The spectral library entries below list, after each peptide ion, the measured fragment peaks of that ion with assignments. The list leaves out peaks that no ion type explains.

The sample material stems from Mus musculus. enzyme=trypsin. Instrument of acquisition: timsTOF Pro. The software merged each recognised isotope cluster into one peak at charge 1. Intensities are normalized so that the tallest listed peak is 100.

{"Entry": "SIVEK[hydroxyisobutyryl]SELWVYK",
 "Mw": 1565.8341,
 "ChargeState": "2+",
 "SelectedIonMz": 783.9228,
 "mz_values": [310.174, 409.241, 411.220, 429.227, 443.250, 595.323, 625.345, 643.364, 675.360, 708.406, 837.445, 842.416, 859.432, 924.481, 972.522, 1130.600, 1138.615, 1140.602, 1158.593, 1267.654, 1366.723, 1566.838],
 "intensity_values": [7, 6, 2, 3, 4, 15, 3, 13, 3, 4, 8, 4, 4, 38, 3, 2, 10, 4, 5, 32, 64, 100],
 "annotation": ["y2", "y3", "b4-H2O", "b4", "VEK[hydroxyisobutyryl] internal", "y4", "b5-H2O", "b5", "y10-NH3 2+", "y5", "y6", "b7-NH3", "b7", "y7", "b8", "a9", "y8", "b9-H2O", "b9", "y9", "y10", "p"]}
ID confidence: 90%

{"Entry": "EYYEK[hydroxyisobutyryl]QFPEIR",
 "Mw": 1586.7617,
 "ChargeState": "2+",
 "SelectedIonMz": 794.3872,
 "mz_values": [514.300, 648.337, 661.362, 789.426, 799.356, 909.398, 927.418, 1003.549, 1132.597, 1283.524, 1440.697],
 "intensity_values": [100, 17, 47, 52, 9, 8, 13, 10, 12, 9, 14],
 "annotation": ["y4", "y9 2+", "y5", "y6", "b5", "b6-H2O", "b6", "y7", "y8", "b9-NH3", "y10-H2O"]}
ID confidence: 90%

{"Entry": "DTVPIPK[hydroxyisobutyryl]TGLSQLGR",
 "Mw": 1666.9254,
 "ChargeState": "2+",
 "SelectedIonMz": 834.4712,
 "mz_values": [232.140, 298.143, 316.154, 413.202, 498.293, 508.281, 526.288, 730.424, 831.470, 837.471, 938.508, 1045.592, 1124.633, 1142.655, 1255.744, 1352.791, 1451.857, 1667.933],
 "intensity_values": [1, 4, 2, 6, 1, 3, 15, 6, 7, 4, 2, 1, 2, 68, 1, 100, 12, 55],
 "annotation": ["y2", "b3-H2O", "b3", "b4", "a5", "b5-H2O", "b5", "y7", "y8", "b7", "b8", "y9", "y10-H2O", "y10", "y11", "y12", "y13", "p"]}
ID confidence: 90%